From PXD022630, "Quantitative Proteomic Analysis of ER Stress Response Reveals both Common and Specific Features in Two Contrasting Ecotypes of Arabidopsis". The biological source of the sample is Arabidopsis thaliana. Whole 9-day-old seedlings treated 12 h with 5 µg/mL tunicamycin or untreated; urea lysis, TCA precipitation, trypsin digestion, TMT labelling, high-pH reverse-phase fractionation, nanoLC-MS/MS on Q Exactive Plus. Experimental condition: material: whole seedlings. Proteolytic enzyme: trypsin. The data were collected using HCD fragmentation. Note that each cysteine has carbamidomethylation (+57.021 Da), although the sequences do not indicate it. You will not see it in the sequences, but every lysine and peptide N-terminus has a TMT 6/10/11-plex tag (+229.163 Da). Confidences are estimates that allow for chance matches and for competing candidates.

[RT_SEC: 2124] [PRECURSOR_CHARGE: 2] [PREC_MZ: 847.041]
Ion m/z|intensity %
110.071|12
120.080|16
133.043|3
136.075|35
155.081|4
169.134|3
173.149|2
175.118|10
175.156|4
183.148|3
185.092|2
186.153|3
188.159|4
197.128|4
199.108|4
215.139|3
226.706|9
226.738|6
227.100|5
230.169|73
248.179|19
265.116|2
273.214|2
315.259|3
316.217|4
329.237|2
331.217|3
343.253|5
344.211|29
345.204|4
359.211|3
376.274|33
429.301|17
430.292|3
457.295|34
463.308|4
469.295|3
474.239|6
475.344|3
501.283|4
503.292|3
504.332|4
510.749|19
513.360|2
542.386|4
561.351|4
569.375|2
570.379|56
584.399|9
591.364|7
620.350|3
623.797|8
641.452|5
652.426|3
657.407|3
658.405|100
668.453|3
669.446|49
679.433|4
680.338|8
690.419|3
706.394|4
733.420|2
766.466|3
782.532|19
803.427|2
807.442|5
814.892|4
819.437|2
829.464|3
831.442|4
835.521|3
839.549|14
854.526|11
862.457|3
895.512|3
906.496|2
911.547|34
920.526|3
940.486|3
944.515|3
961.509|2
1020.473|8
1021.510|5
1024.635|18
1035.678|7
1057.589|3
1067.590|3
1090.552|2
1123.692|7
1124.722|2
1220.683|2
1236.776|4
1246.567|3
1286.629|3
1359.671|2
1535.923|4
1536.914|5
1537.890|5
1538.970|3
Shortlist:
- NILVIGPVPGQK [high, 99%]
Molecular formula: C73[13C]8H139N17[15N]2O19; Explained intensity: 60%; Cleavages seen: 10 of 11; Measured neutral mass: 1692.067 Da; Order not fixed by the main ion series: P7-V8
Fragment assignments: 376.274 y1 +K, 504.332 y2 +Q, 561.351 y3 +G, 658.405 y4 +P, 854.526 y6 +PV, 911.547 y7 +G, 1024.635 y8 +I, 1123.692 y9 +V, 1236.776 y10 +L, 344.211 b1 +N, 457.295 b2 +I, 570.379 b3 +L, 669.446 b4 +V, 782.532 b5 +I, 839.549 b6 +G, 1035.678 b8 +PV, 652.426 b4-NH3, 316.217 a1, 429.301 a2, 542.386 a3, 641.452 a4, 155.081 int. GP, 169.134 int. PV-CO, 197.128 int. PV, 230.169 intact tag